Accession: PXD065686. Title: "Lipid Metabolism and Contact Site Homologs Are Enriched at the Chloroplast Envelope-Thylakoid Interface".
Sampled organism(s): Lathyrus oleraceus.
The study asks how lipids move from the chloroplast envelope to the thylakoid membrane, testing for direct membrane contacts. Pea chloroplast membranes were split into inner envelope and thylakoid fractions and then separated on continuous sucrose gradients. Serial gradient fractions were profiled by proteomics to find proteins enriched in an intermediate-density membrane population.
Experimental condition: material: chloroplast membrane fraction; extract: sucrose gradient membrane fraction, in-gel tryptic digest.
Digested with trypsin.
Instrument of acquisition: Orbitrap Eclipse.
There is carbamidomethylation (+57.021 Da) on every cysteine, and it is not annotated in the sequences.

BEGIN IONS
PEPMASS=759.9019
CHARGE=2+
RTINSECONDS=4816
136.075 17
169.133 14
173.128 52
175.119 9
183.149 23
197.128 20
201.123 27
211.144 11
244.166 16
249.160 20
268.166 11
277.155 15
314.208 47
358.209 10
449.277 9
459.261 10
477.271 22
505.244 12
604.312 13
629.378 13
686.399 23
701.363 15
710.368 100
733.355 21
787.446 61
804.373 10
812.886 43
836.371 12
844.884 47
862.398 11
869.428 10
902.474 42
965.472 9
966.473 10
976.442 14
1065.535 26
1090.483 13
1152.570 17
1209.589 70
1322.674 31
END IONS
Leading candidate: VPLGSYN[+0.9840]TGPPFLR (99%)
Modified residues: deamidation on N7
Theoretical neutral mass: 1517.7878 Da
Precursor error: +0.9 ppm
Bonds covered: 10 of 13
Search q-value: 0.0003
Protein: GYF domain-containing protein (KIW84_076767, A0A9D4VXE0)
Location: 460-473
Neutral mass: 1517.789 Da
Residues whose order the peaks leave open: P10-L13
Peak identities:
immonium Y 136.075
a2 169.133
y1 175.119
int. PL-CO 183.149
b2 197.128
int. PL 211.144
int. PLG 268.166
y5 629.378
y6 686.399
y13-H2O++ 701.363
y13++ 710.368
y7 787.446
y8 902.474
y9 1065.535
y10 1152.570
y11 1209.589
y12 1322.674